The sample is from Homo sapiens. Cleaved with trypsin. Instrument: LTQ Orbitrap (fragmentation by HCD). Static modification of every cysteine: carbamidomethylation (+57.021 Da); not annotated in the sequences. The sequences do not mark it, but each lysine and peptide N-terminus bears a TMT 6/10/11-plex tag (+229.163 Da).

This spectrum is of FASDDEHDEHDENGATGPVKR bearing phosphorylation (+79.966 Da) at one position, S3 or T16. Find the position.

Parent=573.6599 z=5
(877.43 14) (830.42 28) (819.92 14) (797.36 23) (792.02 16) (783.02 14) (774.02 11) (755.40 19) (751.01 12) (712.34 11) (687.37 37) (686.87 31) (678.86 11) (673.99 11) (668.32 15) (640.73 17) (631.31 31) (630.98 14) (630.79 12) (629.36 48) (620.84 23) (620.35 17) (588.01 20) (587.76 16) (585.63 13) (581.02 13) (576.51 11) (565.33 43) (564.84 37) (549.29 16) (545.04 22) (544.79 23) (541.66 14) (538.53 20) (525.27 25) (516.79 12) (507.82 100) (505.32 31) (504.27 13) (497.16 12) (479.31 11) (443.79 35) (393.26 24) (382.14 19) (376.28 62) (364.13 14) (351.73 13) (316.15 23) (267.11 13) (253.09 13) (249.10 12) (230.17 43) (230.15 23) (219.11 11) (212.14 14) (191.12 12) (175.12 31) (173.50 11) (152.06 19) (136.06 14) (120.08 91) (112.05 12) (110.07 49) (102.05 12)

S3, not T16, is consistent with y8 2+ at 507.82, y9 2+ at 564.84 and y10 2+ at 629.36. The peptide is FAS[+79.9663]DDEHDEHDENGATGPVKR; the site is S3.

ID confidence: 90%
Identified fragments: imm E 102.05, imm H 110.07, imm F 120.08, y1 175.12, tag ion 230.17, DEH-H2O internal 364.13, DEH internal 382.14, y5 2+ 393.26, y6 2+ 443.79, y7 2+ 479.31, DDEH internal 497.16, y8 2+ 507.82, y9 2+ 564.84, y9 2+ isotope 565.33, y10-H2O 2+ 620.35, y10-NH3 2+ 620.84, y10 2+ 629.36, y15 3+ 630.98, y15 3+ isotope 631.31, y16 3+ 673.99, y11 2+ 686.87, y11 2+ isotope 687.37, y17 3+ 712.34, y12 2+ 755.40, y13 2+ 819.92, y14 2+ 877.43